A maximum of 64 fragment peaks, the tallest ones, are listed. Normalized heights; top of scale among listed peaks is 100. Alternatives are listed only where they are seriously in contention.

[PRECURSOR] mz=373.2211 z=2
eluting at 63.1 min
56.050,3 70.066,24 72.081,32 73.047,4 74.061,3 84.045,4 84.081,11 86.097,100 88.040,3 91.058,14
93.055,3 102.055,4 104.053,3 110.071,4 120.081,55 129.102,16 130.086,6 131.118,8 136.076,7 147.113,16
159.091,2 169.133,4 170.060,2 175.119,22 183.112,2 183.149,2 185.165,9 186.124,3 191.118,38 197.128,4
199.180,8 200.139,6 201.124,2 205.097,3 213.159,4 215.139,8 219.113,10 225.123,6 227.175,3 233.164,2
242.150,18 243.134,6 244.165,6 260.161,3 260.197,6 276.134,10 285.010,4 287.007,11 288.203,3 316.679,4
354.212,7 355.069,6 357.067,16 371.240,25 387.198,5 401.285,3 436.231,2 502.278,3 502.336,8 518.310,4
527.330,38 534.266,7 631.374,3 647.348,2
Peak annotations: 70.066 imm(P), 72.081 imm(V), 120.081 imm(F), 175.119 y1, 191.118 a2, 219.113 b2, 276.134 b3, 354.212 y3-NH3, 371.240 y3, 527.330 y5
Candidate: AFGVPVR (confidence 0.90)
Modified residues: none
Molecular formula: C35H56N10O8
Theoretical neutral mass: 744.4283 Da
Matched intensity: 40%
Backbone bonds with an ion: 4 of 6
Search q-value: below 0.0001
Precursor neutral mass: 744.428 Da
Order taken from the database: A1-F2, P5-V6

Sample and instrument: The study covers Homo sapiens and Mus musculus. The protein sample was treated with trypsin for digestion. The experiment used Q Exactive as its mass spectrometer.